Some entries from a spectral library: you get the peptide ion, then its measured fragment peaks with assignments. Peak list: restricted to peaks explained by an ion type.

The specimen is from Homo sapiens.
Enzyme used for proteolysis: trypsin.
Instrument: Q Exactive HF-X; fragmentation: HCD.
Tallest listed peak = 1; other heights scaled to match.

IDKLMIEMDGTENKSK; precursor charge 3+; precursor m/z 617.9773
  129.102,1.000 y1-H2O
  130.086,0.137 y1-NH3
  147.113,0.240 y1
  201.123,0.204 a2
  234.144,0.148 y2
  244.128,0.145 internal DK
  382.200,0.116 y7++
  470.294,0.124 b4
  476.280,0.152 y4
  601.342,0.208 b5
  605.322,0.143 y5
  714.413,0.128 b6
  748.359,0.112 y13++
  763.392,0.269 y7
  812.393,0.105 y14++
  861.405,0.129 y8-NH3
  869.911,0.123 y15++
  870.410,0.155 y15++ M+1
  878.419,0.321 y8
  1009.456,0.171 y9
  1138.488,0.112 y10
Estimated probability: 99%

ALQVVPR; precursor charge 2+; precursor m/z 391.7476
  70.066,0.255 imm P
  72.081,0.312 imm V
  84.045,0.163 imm Q-NH3
  86.097,1.000 imm L/I
  101.071,0.220 imm Q
  157.133,0.429 a2
  175.118,0.166 y1
  185.129,0.124 b2
  272.172,0.136 y2
  371.241,0.102 y3
  470.309,0.237 y4
  598.365,0.218 y5
Estimated probability: 99%